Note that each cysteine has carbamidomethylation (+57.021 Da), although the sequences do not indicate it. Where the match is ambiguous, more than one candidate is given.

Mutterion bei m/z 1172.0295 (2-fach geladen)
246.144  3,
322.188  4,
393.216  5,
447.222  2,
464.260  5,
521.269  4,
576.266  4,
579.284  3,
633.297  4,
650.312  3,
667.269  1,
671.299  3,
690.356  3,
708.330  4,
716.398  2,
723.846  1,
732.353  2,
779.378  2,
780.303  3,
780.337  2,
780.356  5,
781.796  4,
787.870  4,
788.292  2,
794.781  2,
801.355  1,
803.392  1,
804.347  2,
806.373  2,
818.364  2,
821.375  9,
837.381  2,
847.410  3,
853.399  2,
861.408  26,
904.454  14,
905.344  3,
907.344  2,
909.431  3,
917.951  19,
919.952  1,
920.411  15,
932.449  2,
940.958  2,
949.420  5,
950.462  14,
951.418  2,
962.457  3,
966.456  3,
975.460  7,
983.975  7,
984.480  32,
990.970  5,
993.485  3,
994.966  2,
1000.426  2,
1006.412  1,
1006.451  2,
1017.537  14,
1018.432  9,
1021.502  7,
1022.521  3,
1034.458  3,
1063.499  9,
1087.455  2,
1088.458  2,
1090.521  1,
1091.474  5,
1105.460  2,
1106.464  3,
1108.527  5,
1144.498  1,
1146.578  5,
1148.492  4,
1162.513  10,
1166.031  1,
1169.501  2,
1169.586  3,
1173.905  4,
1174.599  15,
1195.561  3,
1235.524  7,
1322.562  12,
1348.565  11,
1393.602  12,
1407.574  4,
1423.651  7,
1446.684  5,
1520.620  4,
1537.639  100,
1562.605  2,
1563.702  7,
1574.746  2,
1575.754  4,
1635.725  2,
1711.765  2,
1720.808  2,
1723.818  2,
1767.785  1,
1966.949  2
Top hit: FAIDEGFGLASSGGNPDEDAAFR
Confidence: firm, 99%
Mods: none
Monoisotopic mass: 2342.0451 Da
Precursor error: -0.3 ppm
Intensity explained: 25%
Measured neutral mass: 2342.044 Da
Order taken from the database: F1-I3, P16-D17, F22-R23
Ion assignments: 920.411 [y(8)] | 950.462 [b(9)] | 1322.562 [y(13)] | 1393.602 [y(14)] | 1021.502 [b(10)] | 1235.524 [y(12)] | 1423.651 [b(15)] | 1563.702 [y(16)] | 1091.474 [y(10)] | 780.356 [b(7)] | 464.260 [y(4)] | 1108.527 [b(11)] | 1148.492 [y(11)] | 322.188 [y(2)] | 576.266 [b(5)] | 708.330 [y(6)] | 633.297 [b(6)] | 1034.458 [y(9)] | 579.284 [y(5)] | 1195.561 [b(12)] | 1006.451 [y(20)²⁺] | 837.381 [b(8)] | 932.449 [b(9)-H2O] | 447.222 [b(4)] | 1635.725 [b(17)] | 1767.785 [y(18)] | 1090.521 [b(11)-H2O]

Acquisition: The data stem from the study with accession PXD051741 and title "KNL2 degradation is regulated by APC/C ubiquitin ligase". Taxon: Arabidopsis thaliana. Sample details: extract: IgG bead affinity purification, in-gel tryptic digest. Protein cleavage by trypsin. Tandem mass spectra were obtained on maXis.